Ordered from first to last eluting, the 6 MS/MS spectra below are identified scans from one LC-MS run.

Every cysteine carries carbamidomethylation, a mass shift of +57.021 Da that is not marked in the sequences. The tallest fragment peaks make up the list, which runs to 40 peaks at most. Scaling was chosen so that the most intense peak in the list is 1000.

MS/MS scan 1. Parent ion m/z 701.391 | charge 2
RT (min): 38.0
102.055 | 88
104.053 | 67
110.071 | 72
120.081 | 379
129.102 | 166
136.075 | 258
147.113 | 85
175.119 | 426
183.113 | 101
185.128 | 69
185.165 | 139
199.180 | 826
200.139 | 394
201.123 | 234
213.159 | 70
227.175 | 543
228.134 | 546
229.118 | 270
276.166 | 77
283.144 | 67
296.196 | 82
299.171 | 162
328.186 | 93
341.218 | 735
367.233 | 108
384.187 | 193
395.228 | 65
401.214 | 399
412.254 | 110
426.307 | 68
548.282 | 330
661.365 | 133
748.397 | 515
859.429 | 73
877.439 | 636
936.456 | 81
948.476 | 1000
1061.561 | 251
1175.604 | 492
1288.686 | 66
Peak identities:
102.055  Imm-E
120.081  Imm-F
175.119  y(1)
183.113  int SL-H2O
185.128  int LA
199.180  a(2)
200.139  int LN-CO
201.123  int SL
227.175  b(2)
228.134  int LN
299.171  int NLA
341.218  b(3)
384.187  y(3)-NH3
401.214  y(3)
412.254  int LNLA
548.282  y(4)
661.365  y(5)
748.397  y(6)
859.429  y(7)-H2O
877.439  y(7)
948.476  y(8)
1061.561  y(9)
1175.604  y(10)
1288.686  y(11)
Putative peptide: ILNLAESLFPER 0.99
Elemental formula: C64H104N16O19

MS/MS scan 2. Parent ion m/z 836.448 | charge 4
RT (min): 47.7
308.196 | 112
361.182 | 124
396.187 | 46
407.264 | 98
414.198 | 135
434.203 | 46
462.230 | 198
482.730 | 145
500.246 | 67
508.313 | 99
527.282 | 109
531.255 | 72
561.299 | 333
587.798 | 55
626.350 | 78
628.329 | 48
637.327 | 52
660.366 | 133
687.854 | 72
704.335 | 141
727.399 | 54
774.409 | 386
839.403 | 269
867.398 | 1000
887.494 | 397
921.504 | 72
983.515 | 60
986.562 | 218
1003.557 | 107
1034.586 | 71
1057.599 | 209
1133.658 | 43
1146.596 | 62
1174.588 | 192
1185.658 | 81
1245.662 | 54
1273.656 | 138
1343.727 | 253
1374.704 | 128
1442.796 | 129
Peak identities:
308.196  int PPL
361.182  y(3)
407.264  int PPLV
414.198  int PTSQ
434.203  b(7) 2+
462.230  y(4)
482.730  b(8) 2+
500.246  b(4)
508.313  int PPLVT
527.282  int PTSQI
531.255  b(9) 2+
561.299  y(5)
587.798  b(10) 2+
626.350  int PTSQIV
628.329  b(11)-H2O 2+
637.327  b(11) 2+
660.366  y(6)
687.854  b(12) 2+
704.335  b(6)
774.409  y(7)
839.403  a(7)
867.398  b(7)
887.494  y(8)
986.562  y(9)
1057.599  y(10)
1146.596  a(10)
1174.588  b(10)
1185.658  y(11)
1245.662  a(11)
1273.656  b(11)
1343.727  y(13)
1374.704  b(12)
1442.796  y(14)
Putative peptide: VREDFGYPPLVTPTSQIVGTQAVLNVVTGER 0.99
Elemental formula: C149H240N40O47

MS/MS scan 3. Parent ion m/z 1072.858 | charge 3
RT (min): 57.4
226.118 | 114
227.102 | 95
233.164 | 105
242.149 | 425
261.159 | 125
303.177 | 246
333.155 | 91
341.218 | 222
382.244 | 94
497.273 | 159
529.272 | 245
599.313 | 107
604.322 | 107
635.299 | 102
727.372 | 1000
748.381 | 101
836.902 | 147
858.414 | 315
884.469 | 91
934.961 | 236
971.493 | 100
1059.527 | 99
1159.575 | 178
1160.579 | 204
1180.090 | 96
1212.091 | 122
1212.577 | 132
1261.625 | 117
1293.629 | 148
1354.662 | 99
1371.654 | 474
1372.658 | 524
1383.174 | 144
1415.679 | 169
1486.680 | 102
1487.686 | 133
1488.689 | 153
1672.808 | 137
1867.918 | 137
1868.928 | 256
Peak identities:
227.102  int PE
233.164  int LF-CO
242.149  b(3)
261.159  int LF
303.177  y(2)
382.244  int PVGK
497.273  int PVGKD
529.272  y(4)
727.372  y(6)
858.414  y(7)
971.493  y(8)
1159.575  y(10)
1160.579  y(10) M+1
1371.654  y(12)
1372.658  y(12) M+1
1486.680  y(13)
1487.686  y(13) M+1
1488.689  y(13) M+2
1867.918  y(17)
1868.928  y(17) M+1
Putative peptide: GALFGWYFLFM(ox)PVGKDPDTSLMPTPEQR 0.90
Elemental formula: C150H218N34O41S2

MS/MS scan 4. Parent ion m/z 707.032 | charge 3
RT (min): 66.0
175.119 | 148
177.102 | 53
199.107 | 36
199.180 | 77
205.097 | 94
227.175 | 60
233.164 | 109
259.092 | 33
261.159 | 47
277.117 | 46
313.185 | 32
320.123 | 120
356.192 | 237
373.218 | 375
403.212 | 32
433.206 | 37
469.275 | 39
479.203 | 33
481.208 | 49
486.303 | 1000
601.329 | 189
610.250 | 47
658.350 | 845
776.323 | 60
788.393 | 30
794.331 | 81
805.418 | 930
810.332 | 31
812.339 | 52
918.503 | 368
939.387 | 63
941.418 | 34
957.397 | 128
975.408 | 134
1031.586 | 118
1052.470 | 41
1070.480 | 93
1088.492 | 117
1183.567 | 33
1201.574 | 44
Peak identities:
175.119  y(1)
177.102  a(2)
199.107  int PT
199.180  int LL-CO
205.097  b(2)
227.175  int LL
233.164  int LF-CO
259.092  int EE
261.159  int LF
277.117  int FE
320.123  int FGD
356.192  y(3)-NH3
373.218  y(3)
403.212  y(7) 2+
433.206  int LFGD
469.275  y(4)-NH3
481.208  b(4)
486.303  y(4)
601.329  y(5)
610.250  b(5)
658.350  y(6)
788.393  y(7)-NH3
794.331  b(7)-H2O
805.418  y(7)
812.339  b(7)
918.503  y(8)
957.397  b(8)-H2O
975.408  b(8)
1031.586  y(9)
1070.480  b(9)-H2O
1088.492  b(9)
1183.567  b(10)-H2O
1201.574  b(10)
Putative peptide: FGFEETTYLLLFGDLPTR 0.99
Elemental formula: C101H147N21O29

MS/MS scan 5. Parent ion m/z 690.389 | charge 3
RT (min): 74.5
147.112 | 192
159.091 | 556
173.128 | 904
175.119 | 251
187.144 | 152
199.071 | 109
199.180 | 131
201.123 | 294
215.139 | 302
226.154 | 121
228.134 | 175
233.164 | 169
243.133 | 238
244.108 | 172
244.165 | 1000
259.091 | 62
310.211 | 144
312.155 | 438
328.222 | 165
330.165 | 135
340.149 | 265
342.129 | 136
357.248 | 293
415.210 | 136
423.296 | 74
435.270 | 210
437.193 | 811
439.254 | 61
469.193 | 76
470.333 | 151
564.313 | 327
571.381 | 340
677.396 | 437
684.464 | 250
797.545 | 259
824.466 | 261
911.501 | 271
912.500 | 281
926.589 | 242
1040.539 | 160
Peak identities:
147.112  y(1)
159.091  Imm-W
173.128  a(2)
187.144  int TL-CO
201.123  b(2)
215.139  int TL
226.154  y(2)-H2O
228.134  int LN
243.133  int IE
244.108  int GW
244.165  y(2)
259.091  int EE
310.211  int LLT-H2O
312.155  b(3)-H2O
328.222  int LLT
330.165  b(3)
357.248  y(3)
470.333  y(4)
571.381  y(5)
684.464  y(6)
797.545  y(7)
926.589  y(8)
Putative peptide: SIEETLNLGWELLTILPK 0.99
Elemental formula: C96H157N21O29

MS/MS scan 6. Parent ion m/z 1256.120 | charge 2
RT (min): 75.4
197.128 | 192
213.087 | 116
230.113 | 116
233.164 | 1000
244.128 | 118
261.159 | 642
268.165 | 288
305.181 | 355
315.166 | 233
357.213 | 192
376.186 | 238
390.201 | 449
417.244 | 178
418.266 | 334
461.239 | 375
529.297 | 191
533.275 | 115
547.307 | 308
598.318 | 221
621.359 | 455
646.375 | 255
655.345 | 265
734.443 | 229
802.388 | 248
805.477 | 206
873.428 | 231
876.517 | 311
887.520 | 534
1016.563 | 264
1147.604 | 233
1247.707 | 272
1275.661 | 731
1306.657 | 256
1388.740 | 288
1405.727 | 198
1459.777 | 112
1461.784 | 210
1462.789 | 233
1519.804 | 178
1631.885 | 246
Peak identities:
233.164  a(2)
261.159  b(2)
376.186  int IFD
390.201  b(3)
461.239  b(4)
621.359  y(5)
734.443  y(6)
805.477  y(7)
876.517  y(8)
1461.784  y(14)
1462.789  y(14) M+1
Putative peptide: FIEAMDDDINTADAIAAIFDIVK 0.90
Elemental formula: C112H175N25O38S

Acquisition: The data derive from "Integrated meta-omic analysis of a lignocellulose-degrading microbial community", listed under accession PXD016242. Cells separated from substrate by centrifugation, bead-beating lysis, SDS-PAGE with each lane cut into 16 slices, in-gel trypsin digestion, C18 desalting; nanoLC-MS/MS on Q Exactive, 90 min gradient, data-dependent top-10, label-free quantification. The sample was digested using trypsin. Fragmentation was carried out by HCD, with Q Exactive as the instrument.